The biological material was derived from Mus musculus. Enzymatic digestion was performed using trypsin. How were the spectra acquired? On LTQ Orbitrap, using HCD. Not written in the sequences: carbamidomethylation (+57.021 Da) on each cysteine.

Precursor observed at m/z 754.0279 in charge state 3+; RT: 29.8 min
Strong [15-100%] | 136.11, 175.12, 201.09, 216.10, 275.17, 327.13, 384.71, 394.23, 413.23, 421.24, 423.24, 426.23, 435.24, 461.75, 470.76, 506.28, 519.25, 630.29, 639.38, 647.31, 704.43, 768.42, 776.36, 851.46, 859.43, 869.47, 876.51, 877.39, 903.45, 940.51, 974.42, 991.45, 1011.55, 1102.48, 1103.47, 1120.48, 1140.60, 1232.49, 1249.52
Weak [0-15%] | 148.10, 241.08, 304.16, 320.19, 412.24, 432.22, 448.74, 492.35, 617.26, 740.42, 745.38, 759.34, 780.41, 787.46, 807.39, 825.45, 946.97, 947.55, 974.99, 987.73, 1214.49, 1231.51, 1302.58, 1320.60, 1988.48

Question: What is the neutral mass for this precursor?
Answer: Neutral mass = 3 × (m/z − 1.00728) = 2259.062 Da.

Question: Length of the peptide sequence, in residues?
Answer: Residue count: 19.

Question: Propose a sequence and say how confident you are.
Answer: [Dimethyl:2H(4)]-MK[Dimethyl:2H(4)]PAM[Oxidation]ETAAEENTEQSQER, probable

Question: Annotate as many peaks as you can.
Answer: 136.11 [a1] | 175.12 [y1] | 201.09 [internal AE] | 216.10 [internal NT] | 304.16 [y2] | 320.19 [b5^2+] | 384.71 [b6^2+] | 426.23 [b7-H2O^2+] | 432.22 [y3] | 435.24 [b7^2+] | 461.75 [b8-H2O^2+] | 470.76 [b8^2+] | 492.35 [b4] | 506.28 [b9^2+] | 519.25 [y4] | 617.26 [internal PAM[Oxidation]ETA] | 630.29 [y5-NH3] | 639.38 [b5] | 647.31 [y5] | 704.43 [b6-CH4SO] | 768.42 [b6] | 776.36 [y6] | 807.39 [b14^2+] | 851.46 [b7-H2O] | 869.47 [b7] | 877.39 [y7] | 940.51 [b8] | 947.55 [b9-CH4SO] | 974.42 [y8-NH3] | 991.45 [y8] | 1011.55 [b9] | 1102.48 [y9-H2O] | 1103.47 [y9-NH3] | 1120.48 [y9] | 1140.60 [b10] | 1231.51 [y10-H2O] | 1249.52 [y10]

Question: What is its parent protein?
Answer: Neuronal membrane glycoprotein M6-b (Gpm6b, P35803), residues 1 to 19.

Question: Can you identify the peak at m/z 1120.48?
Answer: m/z 1120.48 = y9; the last 9 residues (ENTEQSQER), charge 1+.

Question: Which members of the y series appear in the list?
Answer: y1, y2, y3, y4, y5, y6, y7, y8, y9 and y10.

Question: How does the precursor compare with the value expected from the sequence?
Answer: The calculated m/z comes out at 754.0272, for an error of +0.9 ppm.